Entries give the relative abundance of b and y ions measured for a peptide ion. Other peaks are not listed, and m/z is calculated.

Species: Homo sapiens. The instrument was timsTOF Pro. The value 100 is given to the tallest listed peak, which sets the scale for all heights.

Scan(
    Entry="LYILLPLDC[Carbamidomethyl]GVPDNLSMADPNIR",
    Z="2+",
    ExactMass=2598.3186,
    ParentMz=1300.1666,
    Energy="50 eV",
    peak_list={616.407: (100, "b5"), 499.299: (95, "y4"), 503.323: (64, "b4"), 685.363: (61, "y6"), 903.435: (59, "y8"), 390.239: (53, "b3"), 277.155: (51, "b2"), 1130.562: (44, "y10"), 614.326: (38, "y5"), 1245.589: (35, "y11"), 1158.623: (34, "b10"), 1257.691: (29, "b11"), 288.203: (28, "y2"), 713.460: (28, "b6"), 1342.642: (13, "y12"), 1441.710: (12, "y13"), 816.403: (11, "y7"), 1101.601: (10, "b9"), 402.246: (9, "y3"), 826.544: (9, "b7")}
)

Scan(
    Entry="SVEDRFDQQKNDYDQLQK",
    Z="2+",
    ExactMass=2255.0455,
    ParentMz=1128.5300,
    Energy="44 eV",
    peak_list={977.432: (100, "b8"), 516.314: (98, "y4"), 631.341: (61, "y5"), 1151.569: (45, "y9"), 794.404: (44, "y6"), 849.374: (42, "b7"), 1407.686: (16, "y11")}
)

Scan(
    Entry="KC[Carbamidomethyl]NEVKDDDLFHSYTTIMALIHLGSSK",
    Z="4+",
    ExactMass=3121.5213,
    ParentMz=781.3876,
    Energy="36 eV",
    peak_list={741.425: (100, "y7"), 609.277: (65, "b10²⁺"), 495.221: (63, "b8²⁺"), 794.857: (59, "b13²⁺"), 528.797: (56, "y10²⁺"), 289.133: (55, "b2"), 552.735: (53, "b9²⁺"), 925.547: (51, "y9"), 628.341: (50, "y6"), 314.674: (48, "y6²⁺"), 463.277: (48, "y9²⁺"), 1135.017: (44, "b19²⁺"), 321.177: (43, "y3"), 378.198: (43, "y4"), 380.195: (42, "b6²⁺"), 427.758: (42, "y8²⁺"), 585.339: (41, "y11²⁺"), 1104.463: (37, "b9"), 491.282: (36, "y5"), 751.341: (36, "b12²⁺"), 371.216: (35, "y7²⁺"), 316.147: (34, "b5²⁺"), 759.382: (33, "b6"), 1033.978: (33, "b17²⁺"), 854.509: (29, "y8"), 811.435: (26, "y15²⁺"), 1099.498: (26, "b18²⁺"), 631.287: (22, "b5"), 1182.581: (21, "y21²⁺"), 977.436: (21, "b16²⁺"), 532.218: (20, "b4"), 767.919: (19, "y14²⁺"), 1191.559: (18, "b20²⁺"), 989.436: (9, "b8"), 874.409: (8, "b7"), 1056.587: (8, "y10")}
)

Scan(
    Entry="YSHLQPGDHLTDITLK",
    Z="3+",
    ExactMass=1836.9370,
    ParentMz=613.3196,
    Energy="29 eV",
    peak_list={605.327: (100, "y11²⁺"), 690.403: (96, "y6"), 388.162: (79, "b3"), 518.236: (75, "b9²⁺"), 789.881: (63, "b14²⁺"), 629.304: (59, "b5"), 682.815: (59, "b12²⁺"), 725.899: (50, "y13²⁺"), 470.777: (49, "y8²⁺"), 474.329: (47, "y4"), 739.357: (43, "b13²⁺"), 501.246: (42, "b4"), 898.405: (40, "b8"), 803.487: (39, "y7"), 361.245: (36, "y3"), 726.357: (32, "b6"), 589.356: (26, "y5"), 783.378: (23, "b7"), 625.302: (22, "b11²⁺"), 940.546: (22, "y8"), 402.247: (21, "y7²⁺"), 794.428: (21, "y14²⁺"), 846.423: (20, "b15²⁺"), 574.778: (19, "b10²⁺"), 669.357: (16, "y12²⁺"), 1112.595: (15, "y10"), 1035.464: (13, "b9"), 556.801: (13, "y10²⁺"), 260.197: (12, "y2"), 1055.573: (11, "y9"), 315.156: (9, "b5²⁺"), 1148.548: (9, "b10"), 251.103: (9, "b2"), 1209.647: (7, "y11"), 837.944: (4, "y15²⁺")}
)

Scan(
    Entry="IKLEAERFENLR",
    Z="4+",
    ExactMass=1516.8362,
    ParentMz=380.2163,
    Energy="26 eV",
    peak_list={417.733: (100, "y6²⁺"), 582.294: (88, "y9²⁺"), 678.357: (83, "y5"), 531.289: (82, "y4"), 484.313: (74, "b4"), 402.246: (65, "y3"), 482.254: (45, "y7²⁺"), 517.773: (43, "y8²⁺"), 638.836: (42, "y10²⁺"), 288.203: (27, "y2")}
)

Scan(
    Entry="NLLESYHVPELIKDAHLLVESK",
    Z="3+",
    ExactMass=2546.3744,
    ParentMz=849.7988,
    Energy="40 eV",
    peak_list={570.325: (100, "y10²⁺"), 341.218: (59, "b3"), 796.456: (50, "y14²⁺"), 228.134: (47, "b2"), 956.484: (44, "b8"), 1039.568: (38, "y18²⁺"), 996.052: (34, "y17²⁺"), 448.764: (32, "y8²⁺"), 1104.089: (31, "y19²⁺"), 825.483: (30, "y7"), 1093.104: (30, "b19²⁺"), 826.438: (29, "b14²⁺"), 1011.547: (29, "y9"), 363.187: (28, "y3"), 462.256: (26, "y4"), 688.424: (26, "y6"), 914.520: (26, "y16²⁺"), 930.486: (26, "b16²⁺"), 720.356: (25, "b6"), 234.145: (23, "y2"), 845.991: (23, "y15²⁺"), 857.415: (23, "b7"), 575.340: (23, "y5"), 626.867: (23, "y11²⁺"), 683.409: (22, "y12²⁺"), 1160.631: (22, "y20²⁺"), 987.028: (20, "b17²⁺"), 1591.905: (20, "y14"), 648.335: (19, "b11²⁺"), 557.293: (18, "b5"), 1043.570: (17, "b18²⁺"), 470.261: (15, "b4"), 1217.173: (15, "y21²⁺"), 1157.626: (14, "b20²⁺"), 1139.642: (14, "y10"), 591.793: (13, "b10²⁺"), 1182.579: (12, "b10"), 704.877: (8, "b12²⁺"), 747.930: (7, "y13²⁺"), 896.520: (6, "y8")}
)

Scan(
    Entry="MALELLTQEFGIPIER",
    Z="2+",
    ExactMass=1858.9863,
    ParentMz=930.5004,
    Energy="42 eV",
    peak_list={514.298: (100, "y4"), 445.212: (27, "b4"), 684.404: (21, "y6"), 558.296: (20, "b5"), 831.472: (13, "y7"), 960.515: (12, "y8"), 1189.621: (11, "y10"), 671.380: (11, "b6"), 1029.529: (8, "b9"), 1088.573: (8, "y9"), 627.382: (7, "y5"), 316.169: (7, "b3"), 772.427: (7, "b7"), 1302.705: (6, "y11"), 900.486: (5, "b8"), 304.162: (4, "y2"), 203.085: (4, "b2"), 1346.702: (3, "b12"), 417.246: (3, "y3"), 1233.618: (3, "b11"), 1176.597: (2, "b10"), 1415.789: (1, "y12"), 1544.832: (1, "y13")}
)

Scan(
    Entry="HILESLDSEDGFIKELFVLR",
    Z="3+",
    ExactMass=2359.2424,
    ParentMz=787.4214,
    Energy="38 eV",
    peak_list={611.371: (100, "y10²⁺"), 493.277: (62, "b4"), 387.271: (60, "y3"), 251.150: (49, "b2"), 1465.805: (46, "y12"), 534.340: (45, "y4"), 647.424: (44, "y5"), 693.393: (44, "b6"), 895.452: (44, "b8"), 934.494: (39, "y16²⁺"), 776.922: (36, "y13²⁺"), 808.420: (36, "b7"), 1221.735: (31, "y10"), 776.466: (26, "y6"), 580.309: (16, "b5"), 1055.557: (15, "y18²⁺"), 1112.099: (14, "y19²⁺"), 1139.521: (14, "b10"), 1343.611: (14, "b12")}
)

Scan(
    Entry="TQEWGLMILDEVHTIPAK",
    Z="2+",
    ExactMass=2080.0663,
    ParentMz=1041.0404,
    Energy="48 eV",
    peak_list={315.203: (100, "y3"), 666.393: (64, "y6"), 428.287: (60, "y4"), 359.156: (57, "b3"), 230.114: (55, "b2"), 545.235: (55, "b4"), 602.257: (51, "b5"), 846.381: (51, "b7"), 1009.531: (51, "y9"), 894.504: (44, "y8"), 715.341: (31, "b6"), 1366.740: (26, "y12"), 529.334: (14, "y5"), 959.466: (14, "b8"), 1122.615: (14, "y10"), 765.462: (11, "y7")}
)

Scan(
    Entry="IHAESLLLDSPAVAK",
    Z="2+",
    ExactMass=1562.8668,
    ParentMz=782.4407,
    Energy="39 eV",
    peak_list={877.514: (100, "b8"), 687.367: (89, "y7"), 485.308: (88, "y5"), 651.346: (75, "b6"), 322.187: (74, "b3"), 388.255: (53, "y4"), 572.340: (53, "y6"), 1242.694: (49, "y12"), 451.230: (46, "b4"), 913.535: (44, "y9"), 800.451: (42, "y8"), 317.218: (40, "y3"), 251.150: (19, "b2"), 764.430: (18, "b7")}
)

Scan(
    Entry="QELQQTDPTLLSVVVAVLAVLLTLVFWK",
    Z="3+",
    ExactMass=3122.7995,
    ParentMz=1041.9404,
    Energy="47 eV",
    peak_list={627.310: (100, "b5"), 258.108: (74, "b2"), 692.413: (54, "y5"), 793.461: (50, "y6"), 1302.818: (38, "y11"), 480.261: (36, "y3"), 1118.697: (36, "y9"), 843.384: (32, "b7"), 579.329: (31, "y4"), 333.192: (14, "y2"), 906.545: (14, "y7")}
)

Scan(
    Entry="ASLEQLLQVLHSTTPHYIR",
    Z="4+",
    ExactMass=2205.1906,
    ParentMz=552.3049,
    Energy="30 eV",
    peak_list={612.828: (100, "y10²⁺"), 556.286: (65, "y9²⁺"), 343.193: (62, "y5²⁺"), 288.203: (61, "y2"), 974.505: (48, "y8"), 761.417: (42, "b14²⁺"), 782.933: (31, "y13²⁺"), 662.362: (29, "y11²⁺"), 786.426: (19, "y6"), 685.378: (13, "y5")}
)

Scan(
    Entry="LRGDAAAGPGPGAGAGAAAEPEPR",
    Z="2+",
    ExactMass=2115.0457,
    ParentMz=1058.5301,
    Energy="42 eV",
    peak_list={1096.538: (100, "y12"), 866.448: (36, "b10"), 584.315: (33, "b6"), 442.241: (29, "b4"), 498.267: (28, "y4"), 712.374: (21, "b8"), 1618.793: (19, "b20")}
)